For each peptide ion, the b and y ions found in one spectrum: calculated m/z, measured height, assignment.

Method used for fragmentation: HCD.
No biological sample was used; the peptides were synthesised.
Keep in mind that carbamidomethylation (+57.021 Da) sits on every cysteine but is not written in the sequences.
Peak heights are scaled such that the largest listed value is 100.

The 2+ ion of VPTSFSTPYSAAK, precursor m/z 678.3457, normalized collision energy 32
147.113 12 y(1)
197.128 31 b(2)
218.150 14 y(2)
289.187 9 y(3)
298.176 9 b(3)
376.219 18 y(4)
385.208 7 b(4)
532.277 3 b(5)
539.282 4 y(5)
628.812 92 y(12)²⁺
636.335 87 y(6)
720.356 4 b(7)
737.383 30 y(7)
824.415 75 y(8)
971.483 46 y(9)
1058.515 100 y(10)
1159.563 90 y(11)
1256.616 15 y(12)

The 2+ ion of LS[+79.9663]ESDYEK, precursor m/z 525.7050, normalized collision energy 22
147.113 26 y(1)
276.155 9 y(2)
281.090 38 b(2)
410.132 5 b(3)
439.219 41 y(3)
554.246 17 y(4)
612.191 9 b(5)
641.278 61 y(5)
770.320 74 y(6)
937.319 100 y(7)

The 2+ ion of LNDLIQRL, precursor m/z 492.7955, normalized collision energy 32
132.102 8 y(1)
228.134 24 b(2)
288.203 14 y(2)
343.161 53 b(3)
416.262 63 y(3)
427.248 6 b(7)²⁺
456.245 5 b(4)
529.346 98 y(4)
642.430 54 y(5)
757.457 100 y(6)
853.489 2 b(7)
871.500 62 y(7)

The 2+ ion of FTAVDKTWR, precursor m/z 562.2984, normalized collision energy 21
175.119 7 y(1)
249.123 37 b(2)
320.160 8 b(3)
402.722 5 y(6)²⁺
419.229 14 b(4)
438.240 100 y(7)²⁺
462.246 17 y(3)
488.764 67 y(8)²⁺
534.256 22 b(5)
590.341 37 y(4)
705.368 72 y(5)
804.436 31 y(6)
875.473 62 y(7)

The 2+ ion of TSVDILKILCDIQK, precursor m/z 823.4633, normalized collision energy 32
147.113 27 y(1)
189.087 34 b(2)
275.171 33 y(2)
288.155 5 b(3)
388.255 29 y(3)
403.182 100 b(4)
503.282 15 y(4)
509.292 7 y(8)²⁺
516.266 44 b(5)
565.834 7 y(9)²⁺
622.376 11 y(10)²⁺
629.350 18 b(6)
629.839 6 b(11)²⁺
663.313 45 y(5)
679.889 21 y(11)²⁺
729.423 21 y(12)²⁺
757.445 9 b(7)
772.939 13 y(13)²⁺
776.397 67 y(6)
870.529 43 b(8)
889.481 86 y(7)
983.614 24 b(9)
1017.576 95 y(8)
1130.660 76 y(9)
1143.644 4 b(10)
1243.744 14 y(10)
1258.671 30 b(11)
1358.771 22 y(11)
1371.755 10 b(12)
1457.840 4 y(12)
1499.814 4 b(13)

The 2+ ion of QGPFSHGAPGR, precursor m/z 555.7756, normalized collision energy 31
175.119 34 y(1)
283.140 8 b(3)
297.659 19 y(6)²⁺
329.193 56 y(3)
341.175 22 y(7)²⁺
400.230 10 y(4)
457.252 100 y(5)
463.236 66 y(9)²⁺
491.746 27 y(10)²⁺
594.311 58 y(6)
654.299 6 b(6)
681.343 42 y(7)
782.358 8 b(8)
828.411 15 y(8)
925.464 18 y(9)
982.485 8 y(10)

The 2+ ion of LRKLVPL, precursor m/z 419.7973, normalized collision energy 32
132.102 1 y(1)
229.155 100 y(2)
270.192 4 b(2)
305.724 2 b(5)²⁺
354.250 7 b(6)²⁺
398.287 5 b(3)
511.371 21 b(4)
610.440 63 b(5)
725.503 3 y(6)